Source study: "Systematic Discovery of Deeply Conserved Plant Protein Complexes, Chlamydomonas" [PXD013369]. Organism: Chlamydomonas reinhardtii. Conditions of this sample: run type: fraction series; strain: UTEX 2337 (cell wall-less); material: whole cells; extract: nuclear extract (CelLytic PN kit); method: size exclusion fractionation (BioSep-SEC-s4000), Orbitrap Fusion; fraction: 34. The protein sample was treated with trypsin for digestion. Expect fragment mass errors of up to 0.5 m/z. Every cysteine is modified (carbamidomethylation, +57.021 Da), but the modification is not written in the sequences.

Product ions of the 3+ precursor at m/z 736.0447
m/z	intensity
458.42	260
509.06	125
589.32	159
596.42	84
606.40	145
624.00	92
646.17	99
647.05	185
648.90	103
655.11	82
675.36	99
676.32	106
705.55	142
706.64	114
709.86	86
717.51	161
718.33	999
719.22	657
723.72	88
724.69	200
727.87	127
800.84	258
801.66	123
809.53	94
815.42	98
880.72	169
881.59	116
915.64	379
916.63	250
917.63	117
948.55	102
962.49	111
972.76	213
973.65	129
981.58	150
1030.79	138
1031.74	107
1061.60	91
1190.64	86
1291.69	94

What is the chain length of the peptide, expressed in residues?
Its length is 19 residues.

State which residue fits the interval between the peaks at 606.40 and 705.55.
Spacing 99.15 -> valine (V), residue mass 99.07.

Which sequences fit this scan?
LMALCPEFVETPLVTQMVK
Estimated confidence: almost certain

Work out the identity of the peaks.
[(606.40, "y5"), (705.55, "y6"), (458.42, "y8 2+"), (509.06, "y9 2+"), (809.53, "y14 2+"), (589.32, "b5"), (815.42, "b7"), (962.49, "b8"), (1061.60, "b9"), (1190.64, "b10"), (1291.69, "b11"), (1030.79, "b18 2+"), (915.64, "y8 or b16 2+")]

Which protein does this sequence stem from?
Enoyl reductase (ER) domain-containing protein (CHLRE_16g677950v5, A0A2K3CV96), residues 185 to 203.